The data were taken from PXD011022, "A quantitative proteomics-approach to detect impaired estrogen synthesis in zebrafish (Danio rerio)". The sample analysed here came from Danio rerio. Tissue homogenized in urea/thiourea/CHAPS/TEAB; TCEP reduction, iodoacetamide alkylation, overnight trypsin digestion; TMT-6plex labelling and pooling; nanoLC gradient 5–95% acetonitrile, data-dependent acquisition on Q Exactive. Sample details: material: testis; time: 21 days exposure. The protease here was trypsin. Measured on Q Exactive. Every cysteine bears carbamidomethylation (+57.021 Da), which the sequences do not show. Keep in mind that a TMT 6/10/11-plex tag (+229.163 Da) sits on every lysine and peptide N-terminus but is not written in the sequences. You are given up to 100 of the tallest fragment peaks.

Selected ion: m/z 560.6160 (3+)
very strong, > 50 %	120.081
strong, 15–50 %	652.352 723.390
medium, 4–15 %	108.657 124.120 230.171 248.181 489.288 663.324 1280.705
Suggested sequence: TSAYAFFVQTCR
Estimated probability: 0.90
Modified residues: only the fixed ones
Elemental formula: C73[13C]4H115N18[15N]O21S
Mass error: -4.7 ppm
Explained intensity: 85%
Bond coverage: 4 of 11
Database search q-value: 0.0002
Protein match: High mobility group protein B2 (hmgb2b, Q66IB6)
Position in protein: 13-24
Observed mass: 1678.826 Da
Order not shown by the fragments: T1-A3, V8-R12
Peak annotations:
- 663.324: y5
- 489.288: b3 +TSA
- 652.352: b4 +Y
- 723.390: b5 +A
- 120.081: immonium F
- 230.171: tag ion